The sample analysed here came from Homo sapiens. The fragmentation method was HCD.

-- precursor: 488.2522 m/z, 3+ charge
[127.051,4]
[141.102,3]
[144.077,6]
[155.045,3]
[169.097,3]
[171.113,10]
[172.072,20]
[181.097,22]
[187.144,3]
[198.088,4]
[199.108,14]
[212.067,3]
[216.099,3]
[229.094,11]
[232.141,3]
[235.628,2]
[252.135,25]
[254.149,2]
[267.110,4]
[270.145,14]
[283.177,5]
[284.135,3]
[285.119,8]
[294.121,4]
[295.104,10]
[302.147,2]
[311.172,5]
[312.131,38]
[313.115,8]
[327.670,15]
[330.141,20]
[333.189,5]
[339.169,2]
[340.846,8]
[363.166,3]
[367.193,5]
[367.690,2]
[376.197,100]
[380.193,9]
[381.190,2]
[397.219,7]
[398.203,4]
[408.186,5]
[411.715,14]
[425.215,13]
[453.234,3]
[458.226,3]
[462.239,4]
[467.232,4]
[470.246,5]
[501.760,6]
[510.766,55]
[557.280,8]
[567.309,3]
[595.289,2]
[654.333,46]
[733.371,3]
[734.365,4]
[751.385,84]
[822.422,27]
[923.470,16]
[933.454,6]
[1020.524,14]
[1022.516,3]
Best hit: NGGTIPTAPPSHTGR - 99%
Monoisotopic mass: 1461.7324 Da | Mass error: +1.6 ppm | Bond coverage: 12 of 14 | Protein match: G-protein coupled receptor family C group 5 member B (GPRC5B, Q9NZH0) | Location: 386-400 | Protein's organism: Homo sapiens | Observed mass: 1461.735 Da | Stretches of unproven order: N1-G2, G14-R15
What each peak is: 232.141 -> y2+; 333.189 -> y3+; 470.246 -> y4+; 235.628 -> y4++; 557.280 -> y5+; 654.333 -> y6+; 327.670 -> y6++; 751.385 -> y7+; 376.197 -> y7++; 822.422 -> y8+; 411.715 -> y8++; 923.470 -> y9+; 462.239 -> y9++; 1020.524 -> y10+; 510.766 -> y10++; 567.309 -> y11++; 172.072 -> b2+; 229.094 -> b3+; 330.141 -> b4+; 733.371 -> y7-H2O+; 734.365 -> y7-NH3+; 367.193 -> y7-H2O++; 453.234 -> y9-H2O++; 501.760 -> y10-H2O++; 155.045 -> b2-NH3+; 212.067 -> b3-NH3+; 312.131 -> b4-H2O+; 313.115 -> b4-NH3+; 425.215 -> b5-H2O+; 144.077 -> a2+; 302.147 -> a4+; 141.102 -> int. AP-CO; 169.097 -> int. AP; 171.113 -> int. PT-CO; 181.097 -> int. PT-H2O; 198.088 -> int. GGT-H2O; 199.108 -> int. PT; 216.099 -> int. GGT; 252.135 -> int. PTA-H2O; 270.145 -> int. PTA